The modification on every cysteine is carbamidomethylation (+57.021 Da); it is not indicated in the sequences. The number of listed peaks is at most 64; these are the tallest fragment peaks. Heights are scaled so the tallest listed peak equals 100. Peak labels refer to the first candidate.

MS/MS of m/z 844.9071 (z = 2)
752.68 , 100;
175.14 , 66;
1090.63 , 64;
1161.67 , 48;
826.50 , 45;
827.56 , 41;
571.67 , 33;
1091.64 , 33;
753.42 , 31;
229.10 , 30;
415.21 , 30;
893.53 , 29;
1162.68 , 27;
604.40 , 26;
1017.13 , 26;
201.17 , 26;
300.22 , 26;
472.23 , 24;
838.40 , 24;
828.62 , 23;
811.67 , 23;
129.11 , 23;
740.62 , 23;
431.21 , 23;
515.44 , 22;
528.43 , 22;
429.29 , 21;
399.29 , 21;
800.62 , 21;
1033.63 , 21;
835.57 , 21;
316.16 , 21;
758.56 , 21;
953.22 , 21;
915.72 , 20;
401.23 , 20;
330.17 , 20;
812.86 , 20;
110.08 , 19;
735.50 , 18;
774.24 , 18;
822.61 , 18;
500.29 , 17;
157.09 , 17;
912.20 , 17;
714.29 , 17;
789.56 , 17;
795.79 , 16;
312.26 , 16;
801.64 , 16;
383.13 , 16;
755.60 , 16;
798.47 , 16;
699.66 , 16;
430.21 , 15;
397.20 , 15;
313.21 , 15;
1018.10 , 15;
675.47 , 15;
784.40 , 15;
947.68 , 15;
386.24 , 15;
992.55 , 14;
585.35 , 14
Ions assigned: y1+ = 175.14, y9+ = 1090.63, y10+ = 1161.67, b9-H2O+ = 826.50, y9+ 13C = 1091.64, b2+ = 229.10, b4+ = 415.21, y10+ 13C = 1162.68, a2+ = 201.17, b3+ = 300.22, y3-NH3+ = 431.21, b5+ = 528.43, y8+ = 1033.63, immonium H = 110.08, a5+ = 500.29, y1-H2O+ = 157.09, b4-H2O+ = 397.20, y4+ = 585.35
Best match: VEADLAGSTPYHCLR (prob. 99%)
Formula: C72H113N21O24S
Precursor error: +0.5 ppm
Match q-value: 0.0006
Species: Toxoplasma gondii
Observed mass: 1687.800 Da

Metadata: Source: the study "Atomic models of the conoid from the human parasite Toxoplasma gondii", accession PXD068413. Biological source: Toxoplasma gondii. Protein digestion was performed with trypsin. For these measurements the instrument was Orbitrap Eclipse. Fragments were measured at unit resolution, so match them within 0.5 m/z.